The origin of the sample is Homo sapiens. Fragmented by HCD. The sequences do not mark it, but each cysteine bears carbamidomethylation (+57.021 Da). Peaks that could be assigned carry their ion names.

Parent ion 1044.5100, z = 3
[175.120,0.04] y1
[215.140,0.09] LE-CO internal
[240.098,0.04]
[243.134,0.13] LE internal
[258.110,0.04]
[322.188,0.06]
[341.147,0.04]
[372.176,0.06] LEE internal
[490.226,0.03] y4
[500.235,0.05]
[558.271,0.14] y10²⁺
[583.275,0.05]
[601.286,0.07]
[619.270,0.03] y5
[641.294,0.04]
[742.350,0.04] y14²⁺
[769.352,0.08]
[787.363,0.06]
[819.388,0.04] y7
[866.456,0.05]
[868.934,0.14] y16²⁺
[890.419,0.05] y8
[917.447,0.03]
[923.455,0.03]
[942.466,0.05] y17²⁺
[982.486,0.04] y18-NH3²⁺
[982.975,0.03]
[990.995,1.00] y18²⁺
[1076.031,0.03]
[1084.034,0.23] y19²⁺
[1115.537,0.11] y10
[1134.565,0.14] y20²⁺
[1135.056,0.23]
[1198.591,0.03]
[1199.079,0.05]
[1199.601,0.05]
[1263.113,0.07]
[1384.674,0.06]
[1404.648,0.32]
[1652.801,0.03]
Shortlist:
* QARLEEHTWPFPRPAAEPQASLEEGER: 0.90
Modifications: none
Elemental formula: C137H207N41O44
Monoisotopic mass: 3130.5221 Da
Precursor mass error: -4.4 ppm
Matched intensity: 61%
Bonds covered: 12 of 26